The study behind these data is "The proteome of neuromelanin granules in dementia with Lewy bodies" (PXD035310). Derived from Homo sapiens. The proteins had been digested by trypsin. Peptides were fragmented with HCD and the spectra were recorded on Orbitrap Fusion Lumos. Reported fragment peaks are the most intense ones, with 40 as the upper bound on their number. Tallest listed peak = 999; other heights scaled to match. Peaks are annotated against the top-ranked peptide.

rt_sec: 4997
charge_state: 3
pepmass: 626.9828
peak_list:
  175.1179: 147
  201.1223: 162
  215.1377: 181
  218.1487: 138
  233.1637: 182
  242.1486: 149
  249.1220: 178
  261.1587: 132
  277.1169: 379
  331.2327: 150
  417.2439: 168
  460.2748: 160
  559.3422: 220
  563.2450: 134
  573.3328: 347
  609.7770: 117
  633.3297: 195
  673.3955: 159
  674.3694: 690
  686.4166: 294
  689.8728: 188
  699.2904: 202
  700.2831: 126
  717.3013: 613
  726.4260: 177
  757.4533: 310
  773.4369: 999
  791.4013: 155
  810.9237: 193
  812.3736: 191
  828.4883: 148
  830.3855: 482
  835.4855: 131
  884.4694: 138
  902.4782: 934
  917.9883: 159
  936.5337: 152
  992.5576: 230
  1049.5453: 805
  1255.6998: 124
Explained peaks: y_2 218.1487 | y_3 331.2327 | y_4 460.2748 | y_5 559.3422 | y_6 674.3694 | y_7 773.4369 | y_8 902.4782 | y_9 1049.5453 | b_2 242.1486 | b_7 717.3013 | b_8 830.3855 | y_2-NH3 201.1223 | y_8-H2O 884.4694 | b_7-H2O 699.2904 | b_8-H2O 812.3736 | internal-IF-CO 233.1637 | internal-FE-CO 249.1220 | internal-IF 261.1587 | internal-FE 277.1169
Matches:
1. LQSSDGEIFEVDVEIAK [0.99]
Theoretical neutral mass: 1877.9258 Da
Bond coverage: 10 of 16
Source protein: S-phase kinase-associated protein 1 (SKP1, P63208)
Protein positions: 6-22
Species: Homo sapiens